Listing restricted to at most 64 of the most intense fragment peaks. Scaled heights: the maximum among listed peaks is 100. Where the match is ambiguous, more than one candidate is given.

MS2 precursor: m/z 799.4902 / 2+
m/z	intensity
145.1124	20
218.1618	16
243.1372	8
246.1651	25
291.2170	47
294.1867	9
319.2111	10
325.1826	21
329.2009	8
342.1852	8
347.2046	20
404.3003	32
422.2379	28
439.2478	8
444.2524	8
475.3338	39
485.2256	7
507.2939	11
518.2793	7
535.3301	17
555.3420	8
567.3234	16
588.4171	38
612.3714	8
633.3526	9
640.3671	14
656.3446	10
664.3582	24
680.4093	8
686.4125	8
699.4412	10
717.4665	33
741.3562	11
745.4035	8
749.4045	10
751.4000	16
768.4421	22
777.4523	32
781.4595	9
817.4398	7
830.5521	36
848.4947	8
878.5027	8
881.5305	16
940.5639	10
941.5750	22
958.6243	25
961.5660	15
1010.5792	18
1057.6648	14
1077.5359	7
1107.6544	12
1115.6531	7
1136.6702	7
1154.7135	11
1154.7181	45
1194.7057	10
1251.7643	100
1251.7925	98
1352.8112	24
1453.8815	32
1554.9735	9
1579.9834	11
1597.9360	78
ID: [iTRAQ4plex]-TTPPVQLEIALK[iTRAQ4plex]
Match confidence: 0.99
Elemental formula: C68[13C]6H128N16[15N]2O20; Calculated mass: 1596.9694 Da; Mass error: -2.2 ppm; Intensity explained: 50%; Cleavages seen: 11 of 11; Residues whose order the peaks leave open: none
What each peak is:
ion	m/z
y10	1251.7925
y1	291.2170
y9	1154.7181
y3	475.3338
y4	588.4171
y6	830.5521
y5	717.4665
y2	404.3003
y7	958.6243
y11	1352.8112
y7-NH3	941.5750
b6	768.4421
b2	347.2046
b8	1010.5792
internal PPVQL	535.3301
a1	218.1618
b7	881.5305
b6-NH3	751.4000
b5	640.3671
y8	1057.6648
b10	1194.7057
y5-H2O	699.4412
a2	319.2111
b3	444.2524
internal LE	243.1372

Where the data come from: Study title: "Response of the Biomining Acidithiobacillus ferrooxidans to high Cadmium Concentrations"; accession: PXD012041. In terms of species, the sample is from Acidithiobacillus ferrooxidans ATCC 53993. Sample conditions: strain: ATCC 53993; material: cells; itraq mix: control (114), adapted to 100 mM CdSO4 (115), 60 min shock in 75 mM CdSO4 (116). Digestion of the proteins employed trypsin. Instrument of acquisition: TripleTOF 5600.